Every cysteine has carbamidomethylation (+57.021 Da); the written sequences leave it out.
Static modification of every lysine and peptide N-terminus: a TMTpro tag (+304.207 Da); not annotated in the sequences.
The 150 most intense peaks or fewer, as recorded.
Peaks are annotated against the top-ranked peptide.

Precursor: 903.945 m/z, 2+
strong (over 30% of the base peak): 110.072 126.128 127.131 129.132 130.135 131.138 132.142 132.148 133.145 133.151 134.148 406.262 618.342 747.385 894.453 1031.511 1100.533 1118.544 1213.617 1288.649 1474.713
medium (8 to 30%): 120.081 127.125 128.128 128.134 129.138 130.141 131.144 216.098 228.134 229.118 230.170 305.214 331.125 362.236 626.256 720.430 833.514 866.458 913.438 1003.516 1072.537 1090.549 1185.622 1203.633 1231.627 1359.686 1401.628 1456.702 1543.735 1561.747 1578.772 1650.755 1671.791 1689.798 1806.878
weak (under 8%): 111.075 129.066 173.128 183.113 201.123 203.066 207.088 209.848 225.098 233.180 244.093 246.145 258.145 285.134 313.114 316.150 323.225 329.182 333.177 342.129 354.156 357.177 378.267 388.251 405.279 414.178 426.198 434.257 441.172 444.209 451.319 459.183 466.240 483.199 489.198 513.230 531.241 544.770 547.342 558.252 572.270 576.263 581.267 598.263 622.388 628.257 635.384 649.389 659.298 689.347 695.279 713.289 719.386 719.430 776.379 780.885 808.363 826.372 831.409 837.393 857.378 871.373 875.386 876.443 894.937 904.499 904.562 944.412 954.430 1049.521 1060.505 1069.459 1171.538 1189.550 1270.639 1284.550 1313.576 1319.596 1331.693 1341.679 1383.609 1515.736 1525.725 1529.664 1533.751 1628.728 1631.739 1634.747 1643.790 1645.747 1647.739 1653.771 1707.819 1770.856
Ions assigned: 246.145: y2 +QV, 333.177: y3 +S, 576.263: y6 +GAD, 689.347: y7 +L, 776.379: y8 +S, 913.438: y9 +H, 1060.505: y10 +F, 1189.550: y11 +E, 1401.628: y13 +PD, 406.262: b1 +T, 618.342: b3 +PD, 747.385: b4 +E, 894.453: b5 +F, 1031.511: b6 +H, 1118.544: b7 +S, 1231.627: b8 +L, 1288.649: b9 +G, 1359.686: b10 +A, 1474.713: b11 +D, 1561.747: b12 +S, 1689.798: b13 +Q, 228.134: y2-H2O, 229.118: y2-NH3, 316.150: y3-NH3, 558.252: y6-H2O, 1171.538: y11-H2O, 1383.609: y13-H2O, 876.443: b5-H2O, 1100.533: b7-H2O, 1213.617: b8-H2O, 1270.639: b9-H2O, 1341.679: b10-H2O, 1456.702: b11-H2O, 1543.735: b12-H2O, 1671.791: b13-H2O, 378.267: a1, 719.386: a4, 866.458: a5, 1003.516: a6, 1090.549: a7, 1203.633: a8, 1331.693: a10, 1533.751: a12, 894.937: precursor-H2O^2+, 1806.878: precursor, 129.066: int GA, 173.128: int SL-CO, 183.113: int SL-H2O, 201.123: int SL, 203.066: int DS, 207.088: int HS-H2O, 216.098: int SQ, 225.098: int HS, 244.093: int GAD, 258.145: int SLG, 285.134: int FH, 313.114: int DSQ-H2O, 329.182: int SLGA, 331.125: int DSQ, 342.129: int PDE, 357.177: int LGAD, 414.178: int EFH, 489.198: int PDEF, 626.256: int PDEFH, 713.289: int PDEFHS, 110.072: immonium H, 120.081: immonium F, 305.214: whole tag, 126.128: tag reporter, 127.125: tag reporter, 127.131: tag reporter, 128.128: tag reporter, 128.134: tag reporter, 129.132: tag reporter, 129.138: tag reporter, 130.135: tag reporter, 130.141: tag reporter, 131.138: tag reporter, 131.144: tag reporter, 132.142: tag reporter, 132.148: tag reporter, 133.145: tag reporter, 133.151: tag reporter, 134.148: tag reporter, 111.075: immonium H isotope
Match: TPDEFHSLGADSQV 0.99
Molecular formula: C72[13C]7H120N18[15N]2O28
Theoretical neutral mass: 1805.8756 Da
Share of listed intensity explained: 86%
Protein match: Solute carrier family 2, facilitated glucose transporter member 1 (SLC2A1, A0A9F2R9L3)
Position in protein: 491-504
Protein's organism: Python bivittatus
Measured neutral mass: 1805.875 Da
Order taken from the database: P2-D3

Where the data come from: The sample analysed here came from Python bivittatus. Experimental condition: material: heart ventricle tissue; mixed: pooled feeding timepoints (TMT multiplex). The enzyme used for digestion was trypsin. Instrument of acquisition: Q Exactive HF-X. Peaks come from MaxQuant's processed lists, in which most multiply charged fragments are given as 1+.